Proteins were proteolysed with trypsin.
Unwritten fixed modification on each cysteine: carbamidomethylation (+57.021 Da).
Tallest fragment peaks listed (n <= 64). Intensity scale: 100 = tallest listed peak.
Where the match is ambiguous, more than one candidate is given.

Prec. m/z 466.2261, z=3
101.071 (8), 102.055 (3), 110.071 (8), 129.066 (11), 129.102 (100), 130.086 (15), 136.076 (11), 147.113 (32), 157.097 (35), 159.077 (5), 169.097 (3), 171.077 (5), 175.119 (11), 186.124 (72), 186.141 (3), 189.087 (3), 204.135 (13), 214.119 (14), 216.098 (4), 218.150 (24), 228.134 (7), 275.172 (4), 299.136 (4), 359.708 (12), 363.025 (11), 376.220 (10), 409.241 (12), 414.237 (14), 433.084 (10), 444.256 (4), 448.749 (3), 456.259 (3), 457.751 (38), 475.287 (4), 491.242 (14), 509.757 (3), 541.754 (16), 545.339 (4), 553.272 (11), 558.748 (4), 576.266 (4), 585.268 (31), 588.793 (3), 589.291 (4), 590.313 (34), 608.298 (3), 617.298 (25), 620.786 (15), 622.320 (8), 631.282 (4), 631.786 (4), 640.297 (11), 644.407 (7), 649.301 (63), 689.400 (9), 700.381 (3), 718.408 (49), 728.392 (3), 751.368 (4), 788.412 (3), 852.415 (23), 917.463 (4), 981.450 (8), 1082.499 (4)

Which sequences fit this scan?
#1 VGASTETEM[+15.9949]KEAK (99%)

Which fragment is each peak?
ion	m/z
y_1	147.113
y_2	218.150
y_4	475.287
y_5	622.320
y_6	751.368
y_7	852.415
y_8	981.450
y_9	1082.499
y_9(2+)	541.754
y_10(2+)	585.268
y_11(2+)	620.786
y_12(2+)	649.301
b_2	157.097
b_3	228.134
y_1-17	130.086
y_7-64	788.412
y_9-64(2+)	509.757
y_10-64(2+)	553.272
y_10-18(2+)	576.266
y_11-64(2+)	588.793
y_12-64(2+)	617.298
y_12-18(2+)	640.297
a_2	129.102
internal GA-28	101.071
internal GA	129.066
internal AS	159.077
internal ST-18	171.077
internal ST	189.087
internal GAS	216.098
immonium E	102.055
y_11-64(2+)+i	589.291